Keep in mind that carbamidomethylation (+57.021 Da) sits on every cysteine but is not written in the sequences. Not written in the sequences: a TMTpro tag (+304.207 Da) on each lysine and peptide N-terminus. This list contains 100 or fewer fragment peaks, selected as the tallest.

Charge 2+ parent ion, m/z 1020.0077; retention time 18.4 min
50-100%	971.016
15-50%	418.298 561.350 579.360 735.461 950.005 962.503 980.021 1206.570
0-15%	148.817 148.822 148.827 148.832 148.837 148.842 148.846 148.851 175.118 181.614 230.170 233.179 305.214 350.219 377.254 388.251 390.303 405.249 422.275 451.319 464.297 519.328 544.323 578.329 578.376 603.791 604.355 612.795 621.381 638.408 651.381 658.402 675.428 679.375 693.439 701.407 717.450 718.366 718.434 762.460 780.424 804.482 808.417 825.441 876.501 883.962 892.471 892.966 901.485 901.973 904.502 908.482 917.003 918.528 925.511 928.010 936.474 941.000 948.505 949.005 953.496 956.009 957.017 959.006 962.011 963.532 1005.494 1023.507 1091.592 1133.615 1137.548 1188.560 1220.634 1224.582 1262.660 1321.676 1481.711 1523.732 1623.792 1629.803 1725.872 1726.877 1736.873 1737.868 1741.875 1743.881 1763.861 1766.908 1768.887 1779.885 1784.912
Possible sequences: {"ICTEQSNS(ph)PPPIRR": "near certain, 99%"}
Modified residues: phosphorylation on S8
Precursor error: +0.8 ppm
Intensity explained: 48%
Backbone bonds with an ion: 10 of 13
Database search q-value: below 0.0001
From protein: Tyrosine-protein phosphatase non-receptor type 14 (PTPN14, Q15678)
Location: 307-320
Species: Homo sapiens
Matched peaks:
precursor-H3PO4++: 971.016
y6: 735.461
b8-H3PO4: 1206.570
b1: 418.298
internal PPPIR: 561.350
y1: 175.118
y6-NH3: 718.434
b4: 808.417
a1: 390.303
intact tag: 305.214
b2: 578.329
b5: 936.474
b7: 1137.548
b3: 679.375
internal PPIR: 464.297
b13-H3PO4++: 883.962
b6: 1023.507
y7-H3PO4: 804.482
b13-H3PO4: 1766.908
y10-H3PO4: 1133.615
y5: 638.408
a3: 651.381
a4: 780.424
a5: 908.482
b6-H2O: 1005.494
y5-NH3: 621.381
internal PPPI: 405.249
y13-H3PO4: 1523.732
y11-H3PO4: 1262.660
y8-H3PO4: 918.528

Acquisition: The biological material was derived from Homo sapiens. Conditions of this sample: strain: RPE1; material: cells; tmt mix: wild type and Cdh1 mutant, barasertib and untreated. Digestion of the proteins employed trypsin. Which instrument and fragmentation? Orbitrap Eclipse and HCD.